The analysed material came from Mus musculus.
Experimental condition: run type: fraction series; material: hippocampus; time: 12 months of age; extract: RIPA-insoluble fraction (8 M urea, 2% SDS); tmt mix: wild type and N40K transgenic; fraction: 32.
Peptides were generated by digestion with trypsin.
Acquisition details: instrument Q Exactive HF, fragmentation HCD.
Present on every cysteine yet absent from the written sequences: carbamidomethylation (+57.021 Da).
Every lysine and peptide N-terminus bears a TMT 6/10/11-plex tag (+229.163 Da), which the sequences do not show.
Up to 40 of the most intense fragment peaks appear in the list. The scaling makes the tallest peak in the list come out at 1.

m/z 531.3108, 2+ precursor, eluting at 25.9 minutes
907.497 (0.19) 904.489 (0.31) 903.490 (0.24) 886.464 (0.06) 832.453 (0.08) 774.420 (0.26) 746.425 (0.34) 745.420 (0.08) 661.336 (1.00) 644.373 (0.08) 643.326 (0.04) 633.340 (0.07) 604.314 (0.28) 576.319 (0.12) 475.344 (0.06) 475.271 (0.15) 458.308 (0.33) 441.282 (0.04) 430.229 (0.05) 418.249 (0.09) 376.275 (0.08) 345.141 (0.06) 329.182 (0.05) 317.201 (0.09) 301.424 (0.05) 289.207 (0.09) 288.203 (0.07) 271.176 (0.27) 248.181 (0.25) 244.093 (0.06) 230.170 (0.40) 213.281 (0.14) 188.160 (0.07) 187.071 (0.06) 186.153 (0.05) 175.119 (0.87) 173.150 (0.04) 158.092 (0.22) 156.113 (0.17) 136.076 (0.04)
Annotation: 158.092 = y1-17; 175.119 = y1; 187.071 = int. GE; 230.170 = tag ion; 244.093 = int. GEG; 271.176 = y2-17; 288.203 = y2; 289.207 = a1; 317.201 = b1; 345.141 = int. TGEG; 418.249 = b2; 441.282 = y4-17; 458.308 = y4; 475.271 = b3; 576.319 = a4; 604.314 = b4; 633.340 = a5; 643.326 = b5-18; 644.373 = y6; 661.336 = b5; 745.420 = y7; 746.425 = a6; 774.420 = b6
Ranked matches:
#1 STGEGIIR (confidence 99%)
PTMs: only the fixed ones; Formula: C42[13C]4H81N12[15N]O15; Monoisotopic mass: 1060.6080 Da; Mass error: -0.9 ppm; Explained intensity: 73%; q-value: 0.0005; Taxon: Mus musculus; Observed mass: 1060.607 Da